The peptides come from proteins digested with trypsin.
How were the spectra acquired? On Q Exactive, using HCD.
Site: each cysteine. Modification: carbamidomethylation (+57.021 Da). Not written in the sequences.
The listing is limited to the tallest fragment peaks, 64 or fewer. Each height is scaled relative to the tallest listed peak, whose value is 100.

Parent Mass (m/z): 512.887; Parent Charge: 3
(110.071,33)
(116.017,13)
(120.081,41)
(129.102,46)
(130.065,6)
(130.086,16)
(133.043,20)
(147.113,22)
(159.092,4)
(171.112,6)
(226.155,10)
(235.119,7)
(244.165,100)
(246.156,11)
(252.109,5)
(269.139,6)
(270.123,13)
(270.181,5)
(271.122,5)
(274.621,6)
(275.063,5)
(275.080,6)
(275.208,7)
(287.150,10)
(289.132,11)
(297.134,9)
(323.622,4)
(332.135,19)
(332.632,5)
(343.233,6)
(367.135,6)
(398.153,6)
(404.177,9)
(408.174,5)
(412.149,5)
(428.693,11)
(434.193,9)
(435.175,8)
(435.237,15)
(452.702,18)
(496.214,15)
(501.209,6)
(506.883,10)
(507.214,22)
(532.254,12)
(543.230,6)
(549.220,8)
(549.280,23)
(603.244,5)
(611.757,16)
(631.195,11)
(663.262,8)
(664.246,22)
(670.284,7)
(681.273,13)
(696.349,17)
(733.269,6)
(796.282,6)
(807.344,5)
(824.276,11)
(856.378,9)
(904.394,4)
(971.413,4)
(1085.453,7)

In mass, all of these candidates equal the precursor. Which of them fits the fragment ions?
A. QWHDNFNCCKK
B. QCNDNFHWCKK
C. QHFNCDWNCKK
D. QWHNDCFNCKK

Selected: D, QWHNDCFNCKK. Matched b and y ions stand at 9 for A, 3 for B, 4 for C and 12 for D.

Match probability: 99%
Peak assignments: 110.071 is imm(H) | 120.081 is imm(F) | 129.102 is y1-H2O | 130.086 is y1-NH3 | 133.043 is imm(C(cam)) | 147.113 is y1 | 159.092 is imm(W) | 252.109 is internal HN | 274.621 is b4-H2O++ | 275.080 is internal NC | 275.208 is y2 | 287.150 is a2 | 289.132 is internal CK | 297.134 is b2-H2O | 332.135 is b5-H2O++ | 367.135 is internal HND | 408.174 is y9+++ | 412.149 is b6-H2O++ | 428.693 is y6++ | 434.193 is b3-H2O | 435.175 is b3-NH3 | 435.237 is y3 | 506.883 is precursor-H2O+++ | 507.214 is precursor-NH3+++ | 532.254 is y4-NH3 | 543.230 is y8++ | 549.220 is b4-NH3 | 549.280 is y4 | 603.244 is y9-NH3++ | 611.757 is y9++ | 663.262 is b5-H2O | 664.246 is b5-NH3 | 681.273 is b5 | 696.349 is y5 | 824.276 is b6-NH3 | 856.378 is y6 | 971.413 is y7 | 1085.453 is y8